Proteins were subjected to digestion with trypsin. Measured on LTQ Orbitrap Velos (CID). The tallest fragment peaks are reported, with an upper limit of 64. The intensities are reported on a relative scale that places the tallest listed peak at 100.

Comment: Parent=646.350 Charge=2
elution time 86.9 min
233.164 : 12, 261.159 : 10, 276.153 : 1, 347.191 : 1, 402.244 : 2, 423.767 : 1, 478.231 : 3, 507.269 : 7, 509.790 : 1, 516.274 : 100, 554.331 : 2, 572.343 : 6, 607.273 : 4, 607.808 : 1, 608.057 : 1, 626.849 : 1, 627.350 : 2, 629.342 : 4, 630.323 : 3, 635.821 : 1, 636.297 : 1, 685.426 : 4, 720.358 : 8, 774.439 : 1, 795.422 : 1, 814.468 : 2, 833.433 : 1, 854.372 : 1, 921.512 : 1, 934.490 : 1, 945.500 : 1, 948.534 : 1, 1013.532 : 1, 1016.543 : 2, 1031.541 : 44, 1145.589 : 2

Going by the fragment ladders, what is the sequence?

The precursor's neutral mass is 1290.685 Da, given m/z 646.350 and charge 2+.

We read the y series from the C-terminus, starting from water plus a proton (19.018):
y2 276.153: +257.135 = a gap (could be A + W, or E + K, or R + T, in either order)
y3 347.191: +71.038 = A
y4 478.231: +131.040 = M
y5 607.273: +129.042 = a mass that would fit E
y6 720.358: +113.085 = L/I
y7 833.433: +113.075 = L/I
y8 934.490: +101.057 = T
y9 1031.541: +97.051 = P
Subtracting the last y ion from MH+: 260.15 = a gap (could be F + L/I, in either order)

With a proton (1.007) as the starting point, the b ladder from the N-terminus reads:
b2 261.159: +260.152 = a gap (could be F + L/I, in either order)
b 572.343: +311.184 = residues not identified by this step
b 685.426: +113.083 = L/I
b 814.468: +129.042 = a mass that would fit E
b 945.500: +131.032 = M
b 1016.543: +71.043 = A
b 1145.589: +129.046 = a mass that would fit E
Remaining mass between the last b ion and MH+ - H2O: 128.09 = K

Result: [gap 260.152]PTLL[gap 129.042]MA[gap 129.046]K, incomplete where a mass is shown. Each L may be isoleucine.

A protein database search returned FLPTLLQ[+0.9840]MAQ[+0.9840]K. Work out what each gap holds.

260.152 = FL (calculated 260.152)
129.042 = Q[+0.9840] (calculated 129.043)
129.046 = Q[+0.9840] (calculated 129.043)
The whole peptide comes to 1290.689 Da, against 1290.685 measured.

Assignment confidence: secure
Annotated peaks:
- 276.15: y2
- 347.19: y3
- 478.23: y4
- 607.27: y5
- 720.36: y6
- 833.43: y7
- 934.49: y8
- 1031.54: y9
- 516.27: y9^2+
- 261.16: b2
- 572.34: b5
- 685.43: b6
- 814.47: b7
- 945.50: b8
- 1016.54: b9
- 1145.59: b10
- 1013.53: y9-18
- 507.27: y9-18^2+
- 554.33: b5-18
- 233.16: a2